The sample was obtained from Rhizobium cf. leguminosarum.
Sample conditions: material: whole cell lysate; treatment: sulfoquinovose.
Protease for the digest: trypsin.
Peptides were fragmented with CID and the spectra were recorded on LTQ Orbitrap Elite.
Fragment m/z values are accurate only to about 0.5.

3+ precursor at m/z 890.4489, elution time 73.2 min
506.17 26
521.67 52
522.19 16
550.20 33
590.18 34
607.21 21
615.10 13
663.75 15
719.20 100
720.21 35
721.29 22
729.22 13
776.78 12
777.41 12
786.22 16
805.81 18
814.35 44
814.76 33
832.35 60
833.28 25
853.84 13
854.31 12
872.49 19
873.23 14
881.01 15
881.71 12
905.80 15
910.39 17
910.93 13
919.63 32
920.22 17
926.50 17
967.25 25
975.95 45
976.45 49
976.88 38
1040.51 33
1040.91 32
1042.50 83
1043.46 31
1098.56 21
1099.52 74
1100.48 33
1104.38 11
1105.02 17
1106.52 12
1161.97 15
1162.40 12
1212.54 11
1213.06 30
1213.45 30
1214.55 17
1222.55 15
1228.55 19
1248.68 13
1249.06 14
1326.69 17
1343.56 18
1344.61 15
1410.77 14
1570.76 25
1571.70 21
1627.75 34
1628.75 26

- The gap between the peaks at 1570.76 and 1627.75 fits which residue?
  Subtraction gives 56.99, which matches the residue mass of glycine (G) (57.02).

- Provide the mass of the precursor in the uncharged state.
  From (m/z − 1.00728) × 3 we get 2668.325 Da.

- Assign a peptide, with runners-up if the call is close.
  - LIGATAHYVTADLDEGPIIEQDTAR (0.99)

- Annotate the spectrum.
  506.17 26 unassigned
521.67 52 y9^2+
522.19 16 unassigned
550.20 33 y10^2+ or b11^2+
590.18 34 y5
607.21 21 b12^2+
615.10 13 unassigned
663.75 15 unassigned
719.20 100 y6
720.21 35 y6 isotope
721.29 22 unassigned
729.22 13 y13^2+
776.78 12 b15-18^2+
777.41 12 unassigned
786.22 16 y14^2+ or b15^2+
805.81 18 unassigned
814.35 44 b16^2+
814.76 33 unassigned
832.35 60 y7
833.28 25 y7 isotope
853.84 13 b17-18^2+
854.31 12 unassigned
872.49 19 y16^2+
873.23 14 unassigned
881.01 15 unassigned
881.71 12 unassigned
905.80 15 unassigned
910.39 17 b18-18^2+
910.93 13 unassigned
919.63 32 b18^2+
920.22 17 unassigned
926.50 17 b9
967.25 25 unassigned
975.95 45 unassigned
976.45 49 b19^2+
976.88 38 unassigned
1040.51 33 b20^2+
1040.91 32 unassigned
1042.50 83 y9
1043.46 31 y9 isotope
1098.56 21 b11
1099.52 74 y10
1100.48 33 y10 isotope
1104.38 11 unassigned
1105.02 17 b21^2+
1106.52 12 unassigned
1161.97 15 b22^2+
1162.40 12 unassigned
1212.54 11 b23^2+
1213.06 30 unassigned
1213.45 30 unassigned
1214.55 17 unassigned
1222.55 15 y23^2+
1228.55 19 y11
1248.68 13 unassigned
1249.06 14 unassigned
1326.69 17 b13
1343.56 18 y12
1344.61 15 y12 isotope
1410.77 14 unassigned
1570.76 25 b15
1571.70 21 unassigned
1627.75 34 b16
1628.75 26 b16 isotope

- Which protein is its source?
  Formyltetrahydrofolate deformylase (EHI47_33420, A0A444HKM6, Rhizobium leguminosarum), residues 67 to 91 (shared; other genes: 2).

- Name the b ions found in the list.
  b9, b11, b12, b13, b15, b16, b18, b19, b20, b21, b22 and b23.

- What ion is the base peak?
  The ion observed at m/z 719.20 is y6. It represents the last 6 residues (EQDTAR), charge 1+.

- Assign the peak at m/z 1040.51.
  The annotation at m/z 1040.51 is b20^2+, which stands for the first 20 residues (LIGATAHYVTADLDEGPIIE), charge 2+.